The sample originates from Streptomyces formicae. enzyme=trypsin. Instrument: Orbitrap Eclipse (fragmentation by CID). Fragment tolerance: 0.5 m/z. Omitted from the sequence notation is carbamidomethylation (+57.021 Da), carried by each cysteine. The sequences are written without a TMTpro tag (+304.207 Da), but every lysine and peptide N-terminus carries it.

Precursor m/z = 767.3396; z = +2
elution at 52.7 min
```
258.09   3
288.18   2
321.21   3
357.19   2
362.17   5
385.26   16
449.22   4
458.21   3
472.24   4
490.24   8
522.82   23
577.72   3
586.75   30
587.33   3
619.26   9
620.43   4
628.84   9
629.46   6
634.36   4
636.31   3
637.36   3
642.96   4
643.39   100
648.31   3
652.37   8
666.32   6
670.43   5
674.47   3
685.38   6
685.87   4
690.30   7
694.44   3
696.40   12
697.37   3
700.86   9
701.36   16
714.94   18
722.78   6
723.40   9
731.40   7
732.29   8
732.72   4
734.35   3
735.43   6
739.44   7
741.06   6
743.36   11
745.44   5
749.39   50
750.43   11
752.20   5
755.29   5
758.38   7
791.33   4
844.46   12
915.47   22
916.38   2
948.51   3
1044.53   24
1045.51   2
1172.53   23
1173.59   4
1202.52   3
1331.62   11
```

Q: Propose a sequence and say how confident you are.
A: CDYTAEQIDD
Estimated probability: 0.99

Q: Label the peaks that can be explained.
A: 362.17 -> y3; 490.24 -> y4; 619.26 -> y5; 690.30 -> y6; 791.33 -> y7; 743.36 -> b3; 844.46 -> b4; 915.47 -> b5; 1044.53 -> b6; 1172.53 -> b7; 472.24 -> y4-H2O; 758.38 -> prec-H2O^2+; 620.43 -> y5 isotope; 916.38 -> b5 isotope; 1045.51 -> b6 isotope; 1173.59 -> b7 isotope

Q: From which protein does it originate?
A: Uncharacterized protein (KY5_2562, A0A291Q718), residues 51 to 60.

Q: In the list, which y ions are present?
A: y3, y4, y5, y6 and y7.

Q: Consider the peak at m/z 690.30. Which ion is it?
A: Assignment for m/z 690.30: y6, i.e. the last 6 residues (AEQIDD), charge 1+.